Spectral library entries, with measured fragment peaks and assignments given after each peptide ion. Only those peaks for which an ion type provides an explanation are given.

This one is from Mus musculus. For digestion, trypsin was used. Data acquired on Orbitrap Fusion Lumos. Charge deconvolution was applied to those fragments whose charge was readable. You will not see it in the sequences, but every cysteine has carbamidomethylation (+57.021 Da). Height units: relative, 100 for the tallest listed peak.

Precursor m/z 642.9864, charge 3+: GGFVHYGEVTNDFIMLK
(260.197, 23) = y2
(376.188, 10) = DFI internal
(377.146, 12) = NDF internal
(391.238, 36) = y3
(470.250, 9) = a5
(487.195, 10) = HYGE internal
(498.246, 21) = b5
(504.323, 20) = y4
(507.226, 7) = DFIM internal
(651.390, 21) = y5
(661.310, 20) = b6
(766.417, 31) = y6
(819.380, 11) = a8
(847.374, 100) = b8
(863.437, 8) = y7-NH3
(880.458, 52) = y7
(918.443, 8) = a9
(946.445, 46) = b9
(964.481, 9) = y8-NH3
(981.512, 47) = y8
(1029.484, 8) = b10-H2O
Reliability: almost certain, 99%